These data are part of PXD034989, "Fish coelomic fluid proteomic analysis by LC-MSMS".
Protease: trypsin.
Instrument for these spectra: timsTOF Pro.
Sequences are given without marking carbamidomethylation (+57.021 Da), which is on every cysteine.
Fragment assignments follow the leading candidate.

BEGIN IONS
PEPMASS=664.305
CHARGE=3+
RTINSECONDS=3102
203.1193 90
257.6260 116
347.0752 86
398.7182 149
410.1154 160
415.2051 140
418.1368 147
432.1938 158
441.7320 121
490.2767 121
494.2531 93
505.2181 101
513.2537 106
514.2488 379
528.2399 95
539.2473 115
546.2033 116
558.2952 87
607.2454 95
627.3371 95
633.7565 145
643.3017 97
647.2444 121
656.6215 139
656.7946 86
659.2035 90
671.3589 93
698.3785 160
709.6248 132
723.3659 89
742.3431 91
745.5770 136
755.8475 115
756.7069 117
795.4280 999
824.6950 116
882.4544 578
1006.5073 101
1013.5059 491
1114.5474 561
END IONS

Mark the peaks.
795.4280 [y7], 882.4544 [y8], 1114.5474 [y10], 1013.5059 [y9], 514.2488 [y4], 698.3785 [y6], 418.1368 [b4], 441.7320 [y8^2], 490.2767 [internal-PAIHA], 647.2444 [b6], 546.2033 [b5], 627.3371 [y5], 723.3659 [y13^2]

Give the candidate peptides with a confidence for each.
GCAEQTMVTMSPAIHAMR (0.99)

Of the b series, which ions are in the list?
b4, b5 and b6.

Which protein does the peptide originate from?
Complement component 4 (A0A8C7VTG4, Oncorhynchus mykiss), residues 1001 to 1018 (shared; other genes: 10).

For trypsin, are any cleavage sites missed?
None.